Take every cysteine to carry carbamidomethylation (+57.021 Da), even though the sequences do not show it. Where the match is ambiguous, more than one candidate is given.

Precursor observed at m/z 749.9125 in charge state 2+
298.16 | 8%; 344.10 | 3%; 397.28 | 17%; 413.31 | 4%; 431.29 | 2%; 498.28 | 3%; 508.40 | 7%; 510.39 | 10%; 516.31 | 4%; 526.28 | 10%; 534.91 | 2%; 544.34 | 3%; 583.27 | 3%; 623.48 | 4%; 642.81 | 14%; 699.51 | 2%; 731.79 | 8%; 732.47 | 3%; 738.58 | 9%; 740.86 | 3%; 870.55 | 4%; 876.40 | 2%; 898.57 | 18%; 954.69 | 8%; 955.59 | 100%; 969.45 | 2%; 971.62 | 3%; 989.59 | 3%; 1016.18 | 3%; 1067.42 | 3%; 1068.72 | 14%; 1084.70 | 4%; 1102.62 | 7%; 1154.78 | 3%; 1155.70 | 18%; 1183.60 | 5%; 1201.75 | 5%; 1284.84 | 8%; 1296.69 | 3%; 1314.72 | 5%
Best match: TLESIGCDLLVIR[+10.0083], firm, 99%
Chemical formula: C58[13C]6H113N13[15N]4O21S | Error: +0.3 ppm | Protein match: Aspartate carbamoyltransferase catalytic subunit (pyrB, A6QGA1) | Taxon: Staphylococcus aureus | Measured neutral mass: 1497.810 Da
Interpreted peaks:
| m/z | ion |
|---|---|
| 298.16 | y2 |
| 397.28 | y3 |
| 510.39 | y4 |
| 623.48 | y5 |
| 738.58 | y6 |
| 898.57 | y7 |
| 955.59 | y8 |
| 1068.72 | y9 |
| 534.91 | y9 2+ |
| 1155.70 | y10 |
| 1284.84 | y11 |
| 642.81 | y11 2+ |
| 699.51 | y12 2+ |
| 344.10 | b3 |
| 431.29 | b4 |
| 544.34 | b5 |
| 876.40 | b8 |
| 989.59 | b9 |
| 1102.62 | b10 |
| 1201.75 | b11 |
| 1314.72 | b12 |
| 413.31 | b4-H2O |
| 526.28 | b5-H2O |
| 583.27 | b6-H2O |
| 971.62 | b9-H2O |
| 1084.70 | b10-H2O |
| 1183.60 | b11-H2O |
| 1296.69 | b12-H2O |
| 516.31 | a5 |

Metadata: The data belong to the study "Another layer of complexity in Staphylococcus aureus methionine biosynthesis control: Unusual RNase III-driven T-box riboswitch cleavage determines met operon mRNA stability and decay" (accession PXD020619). The sample derives from Staphylococcus aureus subsp. aureus str. Newman. The protease used was trypsin. Dissociation method: CID. Expect fragment mass errors of up to 0.5 m/z.